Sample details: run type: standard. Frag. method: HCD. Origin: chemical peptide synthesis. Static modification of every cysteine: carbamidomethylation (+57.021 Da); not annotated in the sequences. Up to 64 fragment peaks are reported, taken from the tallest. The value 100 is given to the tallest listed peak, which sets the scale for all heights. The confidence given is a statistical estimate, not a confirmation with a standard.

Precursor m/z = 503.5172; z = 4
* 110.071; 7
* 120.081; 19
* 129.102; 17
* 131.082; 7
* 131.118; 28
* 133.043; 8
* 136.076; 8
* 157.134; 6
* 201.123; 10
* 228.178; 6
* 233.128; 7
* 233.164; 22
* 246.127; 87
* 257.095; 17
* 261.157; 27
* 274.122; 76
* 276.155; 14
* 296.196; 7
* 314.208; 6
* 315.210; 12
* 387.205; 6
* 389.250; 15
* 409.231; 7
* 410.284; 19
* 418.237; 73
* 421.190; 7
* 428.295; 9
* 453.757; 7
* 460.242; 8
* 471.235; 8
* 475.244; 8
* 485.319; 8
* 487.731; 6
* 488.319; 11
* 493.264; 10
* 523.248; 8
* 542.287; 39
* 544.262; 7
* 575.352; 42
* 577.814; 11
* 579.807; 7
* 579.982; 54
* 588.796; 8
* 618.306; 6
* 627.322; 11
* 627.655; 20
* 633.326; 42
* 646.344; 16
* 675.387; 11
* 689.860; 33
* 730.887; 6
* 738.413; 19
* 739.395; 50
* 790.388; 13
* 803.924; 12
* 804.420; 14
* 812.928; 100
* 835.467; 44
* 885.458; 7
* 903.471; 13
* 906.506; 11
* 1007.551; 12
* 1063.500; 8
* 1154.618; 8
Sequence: ICIFVSHFTAPYSVKNK - very high
PTMs: only the fixed ones
Chemical formula: C94H143N23O24S
Precursor mass error: -0.0 ppm
Matched intensity: 76%
Bond coverage: 15 of 16
Neutral mass: 2010.040 Da
Residues the ladder does not order: N16-K17
Peak labels: 110.071 -> imm. H; 120.081 -> imm. F; 129.102 -> y(1)-H2O; 131.082 -> y(2)^2; 133.043 -> imm. C(cam); 136.076 -> imm. Y; 246.127 -> a(2); 261.157 -> y(2); 274.122 -> b(2); 387.205 -> b(3); 389.250 -> y(3); 409.231 -> y(7)-H2O^2; 418.237 -> y(7)^2; 421.190 -> int(CIF); 453.757 -> y(8)^2; 460.242 -> y(12)^3; 471.235 -> int(FVSH); 475.244 -> y(16)^4; 488.319 -> y(4); 493.264 -> y(13)^3; 542.287 -> y(14)^3; 575.352 -> y(5); 577.814 -> y(10)^2; 579.982 -> y(15)^3; 588.796 -> b(10)^2; 633.326 -> y(16)^3; 646.344 -> y(11)^2; 689.860 -> y(12)^2; 730.887 -> y(13)-NH3^2; 738.413 -> y(6); 739.395 -> y(13)^2; 803.924 -> y(14)-H2O^2; 804.420 -> y(14)-NH3^2; 812.928 -> y(14)^2; 835.467 -> y(7); 906.506 -> y(8); 1007.551 -> y(9); 1154.618 -> y(10)